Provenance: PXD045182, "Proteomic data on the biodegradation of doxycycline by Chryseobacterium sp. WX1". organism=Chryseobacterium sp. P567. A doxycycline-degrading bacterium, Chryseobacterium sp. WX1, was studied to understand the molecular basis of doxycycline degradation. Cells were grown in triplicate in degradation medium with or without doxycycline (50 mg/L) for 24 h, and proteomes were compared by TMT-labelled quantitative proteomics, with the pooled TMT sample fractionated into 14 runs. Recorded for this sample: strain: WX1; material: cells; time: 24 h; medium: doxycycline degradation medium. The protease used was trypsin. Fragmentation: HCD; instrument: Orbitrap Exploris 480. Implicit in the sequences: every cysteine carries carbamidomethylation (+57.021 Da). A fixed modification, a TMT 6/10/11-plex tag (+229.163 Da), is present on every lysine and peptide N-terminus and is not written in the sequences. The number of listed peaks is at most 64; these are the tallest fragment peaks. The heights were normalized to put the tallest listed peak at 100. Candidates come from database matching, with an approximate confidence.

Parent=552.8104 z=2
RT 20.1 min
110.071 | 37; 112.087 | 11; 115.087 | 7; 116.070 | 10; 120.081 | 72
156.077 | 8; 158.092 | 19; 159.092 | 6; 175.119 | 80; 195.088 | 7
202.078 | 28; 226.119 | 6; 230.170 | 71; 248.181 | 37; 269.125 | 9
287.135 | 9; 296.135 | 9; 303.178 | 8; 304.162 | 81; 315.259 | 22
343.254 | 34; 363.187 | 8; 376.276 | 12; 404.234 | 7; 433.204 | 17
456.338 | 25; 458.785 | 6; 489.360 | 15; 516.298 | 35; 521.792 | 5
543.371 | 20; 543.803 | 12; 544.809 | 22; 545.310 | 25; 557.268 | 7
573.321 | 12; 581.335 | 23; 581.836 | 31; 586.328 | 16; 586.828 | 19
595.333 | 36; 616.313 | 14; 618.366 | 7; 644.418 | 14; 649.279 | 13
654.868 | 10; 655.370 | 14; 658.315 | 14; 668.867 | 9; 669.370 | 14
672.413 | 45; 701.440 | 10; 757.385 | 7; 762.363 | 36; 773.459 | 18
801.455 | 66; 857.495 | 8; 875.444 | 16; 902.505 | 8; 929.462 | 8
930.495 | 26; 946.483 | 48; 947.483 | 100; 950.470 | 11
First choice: ILSEEER 0.60 / LLSEEER 0.40
Leucine and isoleucine cannot be told apart here.
Measured neutral mass: 1103.606 Da
Matched peaks (top candidate): 175.12 -> y1; 304.16 -> y2; 433.20 -> y3; 649.28 -> y5; 762.36 -> y6; 343.25 -> b1; 456.34 -> b2; 543.37 -> b3; 672.41 -> b4; 801.46 -> b5; 930.50 -> b6; 158.09 -> y1-17; 287.14 -> y2-17; 315.26 -> a1; 644.42 -> a4; 773.46 -> a5; 902.51 -> a6; 543.80 -> precursor-18^2; 112.09 -> imm(R-17); 230.17 -> cleaved tag